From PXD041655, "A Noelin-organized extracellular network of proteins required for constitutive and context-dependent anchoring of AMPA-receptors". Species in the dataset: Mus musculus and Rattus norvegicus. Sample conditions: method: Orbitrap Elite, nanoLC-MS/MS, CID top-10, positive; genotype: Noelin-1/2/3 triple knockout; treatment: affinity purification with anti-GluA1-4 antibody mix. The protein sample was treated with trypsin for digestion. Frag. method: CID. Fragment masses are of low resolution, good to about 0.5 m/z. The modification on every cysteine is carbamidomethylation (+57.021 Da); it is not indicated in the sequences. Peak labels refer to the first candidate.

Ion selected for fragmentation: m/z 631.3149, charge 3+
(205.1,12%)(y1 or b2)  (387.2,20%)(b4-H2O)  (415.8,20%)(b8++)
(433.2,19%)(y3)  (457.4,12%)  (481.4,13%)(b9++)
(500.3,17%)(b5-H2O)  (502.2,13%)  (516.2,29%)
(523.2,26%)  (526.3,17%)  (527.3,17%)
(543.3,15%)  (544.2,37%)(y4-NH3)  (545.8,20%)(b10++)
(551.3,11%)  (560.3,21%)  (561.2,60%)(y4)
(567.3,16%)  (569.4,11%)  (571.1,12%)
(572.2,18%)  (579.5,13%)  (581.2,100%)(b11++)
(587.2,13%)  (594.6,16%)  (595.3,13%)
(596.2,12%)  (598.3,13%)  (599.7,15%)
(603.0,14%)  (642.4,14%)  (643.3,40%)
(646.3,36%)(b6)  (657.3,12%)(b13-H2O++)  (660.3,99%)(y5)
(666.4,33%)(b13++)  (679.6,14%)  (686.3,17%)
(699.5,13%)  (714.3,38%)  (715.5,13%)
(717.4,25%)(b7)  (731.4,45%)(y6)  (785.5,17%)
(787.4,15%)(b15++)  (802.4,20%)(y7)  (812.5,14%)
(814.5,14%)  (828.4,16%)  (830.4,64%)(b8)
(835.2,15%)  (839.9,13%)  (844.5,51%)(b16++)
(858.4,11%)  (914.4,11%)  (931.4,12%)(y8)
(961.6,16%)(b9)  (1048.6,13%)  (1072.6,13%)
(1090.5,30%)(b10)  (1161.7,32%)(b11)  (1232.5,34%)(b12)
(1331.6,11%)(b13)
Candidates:
  GFSILQAIMEAAVQNNW [99%]
Modifications: none
Elemental formula: C85H130N22O25S
Calculated monoisotopic mass: 1890.9298 Da
Precursor mass error: -3.7 ppm
Explained intensity: 58%
Backbone bonds with an ion: 11 of 16
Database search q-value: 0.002
From protein: Glutamate receptor 3 (Gria3, Q9Z2W9)
Species: Mus musculus
Precursor neutral mass: 1890.923 Da
Peptide ends: one end was not made by the enzyme